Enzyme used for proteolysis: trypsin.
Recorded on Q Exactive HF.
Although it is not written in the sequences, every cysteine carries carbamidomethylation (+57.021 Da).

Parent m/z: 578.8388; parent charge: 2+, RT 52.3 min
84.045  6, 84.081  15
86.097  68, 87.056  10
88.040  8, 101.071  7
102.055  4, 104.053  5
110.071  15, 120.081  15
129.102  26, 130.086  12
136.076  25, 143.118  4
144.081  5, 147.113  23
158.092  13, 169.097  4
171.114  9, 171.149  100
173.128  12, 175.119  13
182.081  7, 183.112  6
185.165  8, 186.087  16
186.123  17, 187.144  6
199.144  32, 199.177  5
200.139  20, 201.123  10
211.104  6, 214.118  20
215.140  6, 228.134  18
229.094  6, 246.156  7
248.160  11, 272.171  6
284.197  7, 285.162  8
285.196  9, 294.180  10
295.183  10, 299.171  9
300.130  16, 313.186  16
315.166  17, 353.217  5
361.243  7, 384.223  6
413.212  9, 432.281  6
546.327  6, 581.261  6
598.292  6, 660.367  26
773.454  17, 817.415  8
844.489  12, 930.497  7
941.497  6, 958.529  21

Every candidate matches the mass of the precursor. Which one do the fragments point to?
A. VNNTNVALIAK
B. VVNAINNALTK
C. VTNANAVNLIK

Answer: B, VVNAINNALTK.

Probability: 99%
Peak labels:
  147.113 y1+ +K
  248.160 y2+ +T
  361.243 y3+ +L
  432.281 y4+ +A
  546.327 y5+ +N
  660.367 y6+ +N
  773.454 y7+ +I
  844.489 y8+ +A
  958.529 y9+ +N
  199.144 b2+ +VV
  313.186 b3+ +N
  384.223 b4+ +A
  129.102 y1-H2O+
  130.086 y1-NH3+
  941.497 y9-NH3+
  171.149 a2+
  285.196 a3+
  158.092 NA-CO internal
  186.087 NA internal
  186.123 VN-CO internal
  187.144 LT-CO internal
  200.139 IN-CO internal
  214.118 VN internal
  215.140 LT internal
  228.134 IN internal
  229.094 NN internal
  299.171 NAI internal
  300.130 NNA internal
  413.212 NAIN internal
  84.081 immonium K-NH3
  86.097 immonium L/I
  87.056 immonium N